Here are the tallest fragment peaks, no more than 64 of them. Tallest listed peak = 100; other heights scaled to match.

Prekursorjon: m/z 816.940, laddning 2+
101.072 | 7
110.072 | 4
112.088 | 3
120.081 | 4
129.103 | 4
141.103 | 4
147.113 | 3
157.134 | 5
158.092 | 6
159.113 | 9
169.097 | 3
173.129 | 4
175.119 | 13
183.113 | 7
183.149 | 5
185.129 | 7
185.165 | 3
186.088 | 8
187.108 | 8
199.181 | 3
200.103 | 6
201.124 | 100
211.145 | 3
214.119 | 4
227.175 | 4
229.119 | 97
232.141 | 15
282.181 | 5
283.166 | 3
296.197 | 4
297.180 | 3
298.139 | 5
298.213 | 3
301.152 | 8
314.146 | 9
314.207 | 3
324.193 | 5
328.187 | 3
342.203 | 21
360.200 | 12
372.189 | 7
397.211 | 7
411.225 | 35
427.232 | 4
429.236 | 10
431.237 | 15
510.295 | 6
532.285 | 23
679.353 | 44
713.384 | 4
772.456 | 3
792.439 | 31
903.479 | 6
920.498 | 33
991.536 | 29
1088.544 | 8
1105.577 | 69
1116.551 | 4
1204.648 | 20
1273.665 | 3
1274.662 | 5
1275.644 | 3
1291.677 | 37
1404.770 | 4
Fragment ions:
y1 +R 175.119
y2 +G 232.141
y3 +Q 360.200
y4 +A 431.237
y5 +T 532.285
y6 +F 679.353
y7 +I 792.439
y8 +Q 920.498
y9 +A 991.536
y10 +N 1105.577
y11 +V 1204.648
y12 +S 1291.677
y13 +L 1404.770
b2 +DL 229.119
b3 +L 342.203
b4 +S 429.236
b7 +VNA 713.384
y1-NH3 158.092
y10-NH3 1088.544
y12-NH3 1274.662
b3-H2O 324.193
b4-H2O 411.225
b5-H2O 510.295
a2 201.124
a3 314.207
int. SV-CO 159.113
int. SV-H2O 169.097
int. NA 186.088
int. SV 187.108
int. LL-CO 199.181
int. AQ 200.103
int. VN 214.119
int. LL 227.175
int. SVN 301.152
int. NAQ 314.146
int. SVNA 372.189
int. NAQI 427.232
imm(Q) 101.072
imm(R-NH3) 112.088
imm(F) 120.081
Putative peptide: DLLSVNAQIFTAQGR
Assignment confidence: 99%
Modified residues: none
Matched intensity: 88%
Backbone bonds with an ion: 13 of 14
Protein: Malate dehydrogenase (mdh, Q7WD94)
Order not fixed by the main ion series: D1-L2

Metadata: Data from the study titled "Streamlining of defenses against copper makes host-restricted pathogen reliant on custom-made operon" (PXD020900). Taxonomy: Bordetella bronchiseptica. Recorded for this sample: material: cells; medium: Stainer-Scholte medium. Peptides were generated by digestion with trypsin. MS instrument: Q Exactive.